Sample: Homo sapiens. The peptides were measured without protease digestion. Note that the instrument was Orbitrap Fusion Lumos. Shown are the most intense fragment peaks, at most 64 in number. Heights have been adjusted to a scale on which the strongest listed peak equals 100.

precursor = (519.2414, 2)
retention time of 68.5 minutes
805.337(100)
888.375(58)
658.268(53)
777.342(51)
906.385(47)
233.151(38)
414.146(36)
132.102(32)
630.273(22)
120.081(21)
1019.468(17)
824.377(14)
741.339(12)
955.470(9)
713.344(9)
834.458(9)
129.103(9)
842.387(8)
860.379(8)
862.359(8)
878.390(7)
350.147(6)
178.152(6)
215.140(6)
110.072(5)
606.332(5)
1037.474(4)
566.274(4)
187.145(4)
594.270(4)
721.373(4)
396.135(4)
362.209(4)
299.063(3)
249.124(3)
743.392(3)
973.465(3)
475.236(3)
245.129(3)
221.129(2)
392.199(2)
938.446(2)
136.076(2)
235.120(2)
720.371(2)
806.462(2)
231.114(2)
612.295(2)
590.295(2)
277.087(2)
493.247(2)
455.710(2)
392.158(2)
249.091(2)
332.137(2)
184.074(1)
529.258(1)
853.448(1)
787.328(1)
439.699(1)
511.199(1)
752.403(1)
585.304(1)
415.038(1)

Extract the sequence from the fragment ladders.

With m/z 519.2414 and charge 2+, the precursor has a neutral mass of 1036.468 Da.

b series from the N-terminal end, starting value H+ (1.007):
b2 277.087: +276.080 = a gap that may be E + M(+15.99) (this step gives no order)
b3 414.146: +137.059 = H
b4 511.199: +97.053 = P
b5 658.268: +147.069 = F
b6 805.337: +147.069 = F
b7 906.385: +101.048 = T
The last b ion falls 113.08 short of MH+ minus water, which corresponds to L/I

These steps get as far as <276.080>HPFFTL, leaving the gaps open. Leu and Ile weigh the same, so both are written L.

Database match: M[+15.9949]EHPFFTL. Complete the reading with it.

M[+15.9949]E weighs 276.078, for the gap of 276.080.
Peptide mass: 1036.469 Da (calculated).

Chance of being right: 0.99
Peak assignments: 110.072 (imm(H)), 120.081 (imm(F)), 132.102 (y1), 215.140 (y2-H2O), 221.129 (FT-CO internal), 231.114 (FT-H2O internal), 233.151 (y2), 235.120 (HP internal), 245.129 (PF internal), 249.091 (a2), 249.124 (FT internal), 277.087 (b2), 350.147 (b3-CH4SO), 362.209 (y3-H2O), 392.199 (PFF internal), 396.135 (b3-H2O), 414.146 (b3), 493.247 (PFFT internal), 511.199 (b4), 529.258 (HPFF internal), 594.270 (b5-CH4SO), 606.332 (y5-H2O), 630.273 (a5), 658.268 (b5), 741.339 (b6-CH4SO), 743.392 (y6-H2O), 777.342 (a6), 787.328 (b6-H2O), 805.337 (b6), 842.387 (b7-CH4SO), 878.390 (a7), 888.375 (b7-H2O), 906.385 (b7), 1037.474 (parent)